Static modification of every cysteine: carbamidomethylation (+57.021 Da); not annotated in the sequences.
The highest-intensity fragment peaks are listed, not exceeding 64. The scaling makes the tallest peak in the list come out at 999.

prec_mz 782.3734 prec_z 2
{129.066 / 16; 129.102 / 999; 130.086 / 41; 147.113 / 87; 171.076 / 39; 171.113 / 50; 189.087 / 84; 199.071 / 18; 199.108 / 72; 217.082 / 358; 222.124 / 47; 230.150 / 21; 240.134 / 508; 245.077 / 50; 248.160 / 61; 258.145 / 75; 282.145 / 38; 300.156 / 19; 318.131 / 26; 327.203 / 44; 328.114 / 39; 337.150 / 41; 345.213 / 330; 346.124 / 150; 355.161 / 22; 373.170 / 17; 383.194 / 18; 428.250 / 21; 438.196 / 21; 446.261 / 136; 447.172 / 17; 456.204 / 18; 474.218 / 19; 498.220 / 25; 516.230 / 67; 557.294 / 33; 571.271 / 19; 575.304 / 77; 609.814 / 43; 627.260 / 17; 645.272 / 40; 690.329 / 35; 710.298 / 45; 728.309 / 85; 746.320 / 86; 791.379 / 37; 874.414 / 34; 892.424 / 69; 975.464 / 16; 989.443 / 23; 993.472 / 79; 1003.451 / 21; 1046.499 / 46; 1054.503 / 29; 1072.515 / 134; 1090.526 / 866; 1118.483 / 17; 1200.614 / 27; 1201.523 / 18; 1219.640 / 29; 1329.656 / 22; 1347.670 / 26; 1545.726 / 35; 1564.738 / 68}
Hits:
1) TDEKPTTTDETPTK: very strong, 99%
Modified residues: none
Molecular formula: C64H106N16O29
Theoretical neutral mass: 1562.7312 Da
Precursor error: +0.7 ppm
Share of listed intensity explained: 88%
Bond coverage: 12 of 13
Observed mass: 1562.732 Da
Identified fragments: 129.102 = y1-H2O; 130.086 = y1-NH3; 147.113 = y1; 171.113 = internal PT-CO; 189.087 = a2; 199.071 = b2-H2O; 199.108 = internal PT; 217.082 = b2; 230.150 = y2-H2O; 240.134 = internal EK-H2O; 245.077 = internal DE; 248.160 = y2; 258.145 = internal EK; 282.145 = internal PTT-H2O; 300.156 = internal PTT; 318.131 = a3; 327.203 = y3-H2O; 328.114 = b3-H2O; 345.213 = y3; 346.124 = b3; 355.161 = internal DEK-H2O; 373.170 = internal DEK; 428.250 = y4-H2O; 446.261 = y4; 447.172 = internal TTDE; 456.204 = b4-H2O; 474.218 = b4; 516.230 = internal PTTTD; 557.294 = y5-H2O; 571.271 = b5; 575.304 = y5; 609.814 = y11²⁺; 645.272 = internal PTTTDE; 690.329 = y6; 791.379 = y7; 874.414 = b8; 892.424 = y8; 975.464 = y9-H2O; 989.443 = b9; 993.472 = y9; 1072.515 = y10-H2O; 1090.526 = y10; 1118.483 = b10; 1200.614 = y11-H2O; 1201.523 = b11-H2O; 1329.656 = y12-H2O; 1347.670 = y12

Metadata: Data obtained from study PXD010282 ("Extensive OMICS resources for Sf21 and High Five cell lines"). The study's record names Spodoptera frugiperda and Trichoplusia ni. Sample conditions: strain: Sf21; material: cells; extract: tryptic peptides, high pH reversed-phase prefractionated; method: MaxQuant Andromeda peak list, HCD FTMS. Peptides were generated by digestion with trypsin. Note that fragments of known charge are reported as if singly charged.